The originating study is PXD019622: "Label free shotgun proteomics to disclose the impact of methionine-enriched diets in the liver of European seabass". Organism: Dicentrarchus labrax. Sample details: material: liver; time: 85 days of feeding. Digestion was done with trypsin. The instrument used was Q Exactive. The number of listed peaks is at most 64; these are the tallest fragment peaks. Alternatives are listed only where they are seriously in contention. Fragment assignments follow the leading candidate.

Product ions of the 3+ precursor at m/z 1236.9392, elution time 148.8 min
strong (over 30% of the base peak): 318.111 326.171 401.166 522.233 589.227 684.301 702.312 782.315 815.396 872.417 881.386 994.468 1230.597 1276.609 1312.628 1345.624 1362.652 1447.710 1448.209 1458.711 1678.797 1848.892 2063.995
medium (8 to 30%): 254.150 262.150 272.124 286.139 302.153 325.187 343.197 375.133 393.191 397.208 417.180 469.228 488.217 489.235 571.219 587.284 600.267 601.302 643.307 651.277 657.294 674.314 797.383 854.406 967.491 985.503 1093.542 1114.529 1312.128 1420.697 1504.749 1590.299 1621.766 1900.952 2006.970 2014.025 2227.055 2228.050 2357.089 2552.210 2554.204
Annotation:
mz,ion
262.150,y_2
393.191,y_3
522.233,y_4
651.277,y_5
782.315,y_6
881.386,y_7
994.468,y_8
1093.542,y_9
1230.597,y_10
1345.624,y_11
1458.711,y_12
1621.766,y_13
1678.797,y_14
1848.892,y_16
2006.970,y_18
2063.995,y_19
2227.055,y_20
2552.210,y_23
1276.609,y_23++
1312.128,y_24++
1362.652,y_25++
1447.710,y_27++
272.124,b_3
401.166,b_4
589.227,b_6
702.312,b_7
815.396,b_8
872.417,b_9
985.503,b_10
571.219,b_6-H2O
684.301,b_7-H2O
797.383,b_8-H2O
854.406,b_9-H2O
967.491,b_10-H2O
674.314,a_7
286.139,internal-VGE
302.153,internal-MGL
318.111,internal-GEM
326.171,internal-PVE
343.197,internal-GITA
375.133,internal-GEMG
397.208,internal-APVE
417.180,internal-VGEM
489.235,internal-PVEY
1312.628,y_24++ iso1
1448.209,y_27++ iso1
2228.050,y_20 iso1
Candidate sequences:
  DVGEMGLLGITAPVEYGGTGLGYLDHVIVMEEMSR (prob. 0.99)
Formula: C162H258N40O53S3
Matched intensity: 85%
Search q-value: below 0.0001
Protein match: Isovaleryl-CoA dehydrogenase, mitochondrial (ivd, A0A8C4HXF0)
Residues: 71-105
Taxon: Dicentrarchus labrax
Precursor neutral mass: 3707.796 Da